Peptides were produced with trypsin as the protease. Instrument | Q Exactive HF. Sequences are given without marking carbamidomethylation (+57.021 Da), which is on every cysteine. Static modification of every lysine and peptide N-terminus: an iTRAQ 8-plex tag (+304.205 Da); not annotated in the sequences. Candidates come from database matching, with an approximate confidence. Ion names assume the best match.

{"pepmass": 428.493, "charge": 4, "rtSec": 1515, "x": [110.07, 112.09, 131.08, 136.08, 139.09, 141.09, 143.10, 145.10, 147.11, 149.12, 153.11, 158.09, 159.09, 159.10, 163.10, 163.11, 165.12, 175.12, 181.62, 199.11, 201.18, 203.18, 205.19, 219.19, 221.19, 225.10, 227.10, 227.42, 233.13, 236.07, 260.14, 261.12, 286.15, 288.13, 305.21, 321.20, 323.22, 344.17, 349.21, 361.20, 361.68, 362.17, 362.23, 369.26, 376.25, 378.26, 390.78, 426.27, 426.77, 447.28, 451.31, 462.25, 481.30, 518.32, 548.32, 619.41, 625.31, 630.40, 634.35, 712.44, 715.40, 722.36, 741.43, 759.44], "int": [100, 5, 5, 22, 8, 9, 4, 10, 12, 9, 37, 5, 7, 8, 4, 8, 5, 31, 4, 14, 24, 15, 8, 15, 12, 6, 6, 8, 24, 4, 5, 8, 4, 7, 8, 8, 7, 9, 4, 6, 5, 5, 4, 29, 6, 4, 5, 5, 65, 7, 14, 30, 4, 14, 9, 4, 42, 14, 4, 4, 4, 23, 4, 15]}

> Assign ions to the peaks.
[(175.12, "y1"), (361.20, "y2"), (462.25, "y3"), (625.31, "y4"), (722.36, "y5"), (361.68, "y5^2"), (369.26, "b1^2"), (426.77, "b2^2"), (158.09, "y1-17"), (344.17, "y2-17"), (233.13, "internal-PY-28"), (260.14, "internal-TW-28"), (261.12, "internal-PY"), (288.13, "internal-TW"), (110.07, "immonium H"), (112.09, "immonium R-17"), (136.08, "immonium Y"), (159.09, "immonium W")]

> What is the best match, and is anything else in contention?
KDHPYTWR (99%)

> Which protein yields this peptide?
Protein phosphatase methylesterase 1 (PPME1, A0A452EHZ0), residues 278 to 285 (shared; other genes: 1).

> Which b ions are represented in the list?
b1 and b2.